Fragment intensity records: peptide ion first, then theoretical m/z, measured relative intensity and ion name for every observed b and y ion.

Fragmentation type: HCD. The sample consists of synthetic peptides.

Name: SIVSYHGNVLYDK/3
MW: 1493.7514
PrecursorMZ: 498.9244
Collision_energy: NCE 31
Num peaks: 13
147.113 33 y1
201.123 48 b2
262.140 22 y2
425.203 20 y3
473.243 46 y8 2+
538.287 12 y4
554.775 24 y9 2+
598.291 48 y10 2+
647.825 100 y11 2+
674.830 4 b12 2+
808.420 29 y7
945.479 11 y8
1108.542 3 y9

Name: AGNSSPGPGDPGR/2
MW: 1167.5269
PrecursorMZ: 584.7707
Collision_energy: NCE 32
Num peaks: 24
129.066 2 b2
175.119 2 y1
232.140 1 y2
243.109 8 b3
299.651 3 y6 2+
328.162 1 y7 2+
329.193 65 y3
330.141 4 b4
376.688 19 y8 2+
417.173 6 b5
420.204 5 y9 2+
444.220 1 y4
501.242 1 y5
514.226 1 b6
520.741 1 y11 2+
549.252 1 y12 2+
571.247 1 b7
598.294 10 y6
655.316 11 y7
752.369 100 y8
839.401 13 y9
926.433 6 y10
1040.476 1 y11
1097.497 1 y12

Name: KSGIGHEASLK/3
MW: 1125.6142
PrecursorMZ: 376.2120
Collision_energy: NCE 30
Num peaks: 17
147.113 100 y1
260.197 23 y2
290.664 7 b6 2+
342.687 31 y6 2+
347.229 8 y3
355.185 8 b7 2+
371.198 43 y7 2+
390.704 9 b8 2+
418.266 30 y4
434.220 22 b9 2+
456.251 33 y9 2+
490.762 8 b10 2+
499.767 48 y10 2+
547.309 43 y5
580.320 10 b6
684.367 21 y6
741.389 66 y7

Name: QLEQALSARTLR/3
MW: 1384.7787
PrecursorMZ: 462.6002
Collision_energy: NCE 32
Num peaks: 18
175.119 11 y1
242.150 2 b2
273.180 1 y4 2+
288.203 1 y2
308.698 4 y5 2+
352.214 25 y6 2+
371.193 3 b3
389.251 3 y3
408.756 22 y7 2+
444.275 59 y8 2+
508.304 58 y9 2+
572.825 100 y10 2+
606.341 1 b11 2+
616.389 1 y5
629.367 18 y11 2+
703.421 1 y6
816.505 1 y7
887.542 1 y8

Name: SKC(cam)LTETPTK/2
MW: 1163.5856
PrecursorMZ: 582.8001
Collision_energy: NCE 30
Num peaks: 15
147.113 32 y1
216.134 47 b2
248.160 9 y2
345.213 36 y3
376.165 22 b3
446.261 19 y4
475.237 3 y8 2+
489.249 8 b4
539.284 15 y9 2+
575.304 9 y5
676.351 35 y6
789.435 39 y7
820.387 3 b7
949.466 100 y8
1018.487 3 b9

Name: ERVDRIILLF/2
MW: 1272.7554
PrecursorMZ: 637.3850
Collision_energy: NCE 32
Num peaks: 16
166.086 15 y1
279.170 20 y2
286.151 9 b2
328.677 11 b5 2+
385.219 7 b3
392.254 2 y3
441.761 19 b7 2+
498.303 42 b8 2+
500.246 26 b4
554.846 67 b9 2+
572.864 100 y9 2+
656.347 3 b5
774.524 25 y6
889.551 6 y7
988.619 18 y8
995.600 3 b8

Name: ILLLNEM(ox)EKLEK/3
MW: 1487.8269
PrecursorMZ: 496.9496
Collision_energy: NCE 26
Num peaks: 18
147.113 3 y1
227.175 23 b2
276.155 1 y2
340.259 2 b3
389.239 2 y3
397.210 1 y6 2+
461.731 1 y7 2+
517.334 1 y4
518.753 11 y8 2+
575.295 24 y9 2+
631.837 100 y10 2+
646.377 1 y5
688.379 33 y11 2+
793.412 1 y6
922.455 2 y7
972.507 1 b8
1036.498 6 y8
1149.582 1 y9

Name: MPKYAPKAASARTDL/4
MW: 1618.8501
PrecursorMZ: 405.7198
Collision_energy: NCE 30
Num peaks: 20
132.102 80 y1
247.129 8 y2
357.195 7 b3
408.725 14 b7 2+
424.901 8 b12 3+
466.762 11 y9 2+
496.926 100 b14 3+
504.278 25 y4
515.288 64 y10 2+
550.807 15 y11 2+
575.315 28 y5
591.296 23 b5
632.338 31 y12 2+
662.347 33 y6
687.372 7 b13 2+
696.386 25 y13 2+
733.384 27 y7
804.421 35 y8
932.516 10 y9
1029.569 8 y10

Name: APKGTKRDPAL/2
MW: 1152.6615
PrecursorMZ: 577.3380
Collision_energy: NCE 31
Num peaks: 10
169.097 27 b2
300.192 37 y3
427.746 16 b8 2+
493.293 54 y9 2+
511.791 23 b10 2+
541.819 100 y10 2+
800.462 13 y7
854.484 41 b8
857.484 84 y8
985.579 51 y9

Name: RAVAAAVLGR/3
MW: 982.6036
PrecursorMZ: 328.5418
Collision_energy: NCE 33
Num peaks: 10
175.119 100 y1
232.140 43 y2
327.214 7 b3
345.224 72 y3
398.251 33 b4
444.293 28 y4
469.288 57 b5
515.330 20 y5
540.325 41 b6
586.367 9 y6

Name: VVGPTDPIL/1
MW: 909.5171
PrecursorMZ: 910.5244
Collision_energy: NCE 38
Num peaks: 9
199.144 17 b2
245.186 36 y2
256.166 12 b3
342.239 100 y3
454.266 8 b5
457.266 13 y4
569.293 4 b6
655.366 6 y6
712.388 6 y7

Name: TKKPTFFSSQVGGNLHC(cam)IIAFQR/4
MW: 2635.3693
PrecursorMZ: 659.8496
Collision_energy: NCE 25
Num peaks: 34
175.119 2 y1
230.150 8 b2
425.745 5 b7 2+
450.246 2 y3
469.261 6 b8 2+
512.777 8 b9 2+
521.283 10 y4
522.774 3 y8 2+
576.806 26 b10 2+
577.306 11 b16 3+
596.305 3 y16 3+
626.340 30 b11 2+
630.649 6 b17 3+
634.367 5 y5
654.851 3 b12 2+
664.848 7 y11 2+
693.359 100 y12 2+
694.351 42 y18 3+
703.414 4 b6
740.383 2 b14 2+
742.893 62 y13 2+
747.451 4 y6
760.385 2 y20 3+
796.925 3 b15 2+
803.083 6 y21 3+
806.922 9 y14 2+
850.438 13 y15 2+
865.455 2 b16 2+
893.954 10 y16 2+
907.482 7 y7
937.514 8 b8
1044.541 2 y8
1058.554 2 b19 2+
1152.605 2 b10